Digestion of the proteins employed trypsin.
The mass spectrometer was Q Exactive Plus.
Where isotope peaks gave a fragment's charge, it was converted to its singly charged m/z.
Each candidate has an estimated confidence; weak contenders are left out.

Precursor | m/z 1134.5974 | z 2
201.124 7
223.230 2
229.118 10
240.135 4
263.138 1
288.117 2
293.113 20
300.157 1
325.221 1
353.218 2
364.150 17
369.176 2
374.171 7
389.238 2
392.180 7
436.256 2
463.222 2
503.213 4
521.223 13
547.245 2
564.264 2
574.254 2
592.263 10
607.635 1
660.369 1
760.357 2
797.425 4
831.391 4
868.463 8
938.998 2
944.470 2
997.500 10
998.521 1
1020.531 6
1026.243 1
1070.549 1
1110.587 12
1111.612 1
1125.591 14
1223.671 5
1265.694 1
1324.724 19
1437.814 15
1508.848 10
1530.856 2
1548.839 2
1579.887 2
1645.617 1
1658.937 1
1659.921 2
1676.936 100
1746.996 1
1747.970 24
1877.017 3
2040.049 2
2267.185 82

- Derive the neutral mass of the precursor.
  2267.180 Da = 2 × (m/z − 1.00728).

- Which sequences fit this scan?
  #1 EVYEAPAALTIIEAHRDLEK | 0.99

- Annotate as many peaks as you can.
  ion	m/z
a2	201.124
b2	229.118
internal APA	240.135
internal VY	263.138
internal YE	293.113
internal PAAL	353.218
internal YEA	364.150
internal EAPA	369.176
b3-H2O	374.171
y3	389.238
b3	392.180
internal VYEA	463.222
b4-H2O	503.213
b4	521.223
a5	564.264
b5-H2O	574.254
b5	592.263
y5	660.369
b7	760.357
y6	797.425
b8	831.391
y7	868.463
y17++	938.998
b9	944.470
y8	997.500
y18++	1020.531
y9	1110.587
precursor-H2O++	1125.591
y10	1223.671
y11	1324.724
y12	1437.814
y13	1508.848
y14	1579.887
y15-H2O	1658.937
y15-NH3	1659.921
y15	1676.936
y16	1747.970
y17	1877.017
y18	2040.049